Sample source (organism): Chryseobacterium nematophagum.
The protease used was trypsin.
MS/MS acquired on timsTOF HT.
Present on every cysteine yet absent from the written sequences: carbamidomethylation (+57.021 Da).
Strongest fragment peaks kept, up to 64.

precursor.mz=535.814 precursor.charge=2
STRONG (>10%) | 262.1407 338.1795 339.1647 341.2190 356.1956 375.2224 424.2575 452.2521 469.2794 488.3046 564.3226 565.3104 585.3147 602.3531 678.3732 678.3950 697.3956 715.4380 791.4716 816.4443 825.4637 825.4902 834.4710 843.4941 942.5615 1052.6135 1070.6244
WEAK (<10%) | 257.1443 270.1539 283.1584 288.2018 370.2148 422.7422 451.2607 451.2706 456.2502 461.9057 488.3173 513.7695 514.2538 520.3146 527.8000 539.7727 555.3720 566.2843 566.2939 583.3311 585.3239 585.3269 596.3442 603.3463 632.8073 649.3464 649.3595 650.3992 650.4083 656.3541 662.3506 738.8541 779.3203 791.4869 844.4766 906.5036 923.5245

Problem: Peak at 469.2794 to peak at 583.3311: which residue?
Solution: The separation is 114.0517, consistent with asparagine (N) at residue mass 114.0429.

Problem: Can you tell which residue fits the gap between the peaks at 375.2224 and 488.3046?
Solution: It works out to 113.0822, which fits leucine or isoleucine (L/I) (residue mass 113.0841).

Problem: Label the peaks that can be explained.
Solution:
mz,ion
262.1407,y2
375.2224,y3
488.3046,y4
602.3531,y5
715.4380,y6
843.4941,y7
942.5615,y8
356.1956,b3
469.2794,b4
583.3311,b5
585.3239,y5-NH3
825.4902,y7-H2O
338.1795,b3-H2O
339.1647,b3-NH3
451.2706,b4-H2O
452.2521,b4-NH3
565.3104,b5-H2O
566.2939,b5-NH3
678.3950,b6-H2O
791.4716,b7-H2O
906.5036,b8-H2O
1070.6244,prec
341.2190,VQI internal
456.2502,NLID internal

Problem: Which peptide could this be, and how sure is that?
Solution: QVQINLIDK, probability 0.99

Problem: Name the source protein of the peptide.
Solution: T9SS C-terminal target domain-containing protein (D1631_17420, A0A3M7TKX8), residues 396 to 404; it is shared, with other genes numbering 1.

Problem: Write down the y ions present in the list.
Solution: y2, y3, y4, y5, y6, y7 and y8.

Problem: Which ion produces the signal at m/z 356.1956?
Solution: m/z 356.1956 is due to b3, that is, the first 3 residues (QVQ), charge 1+.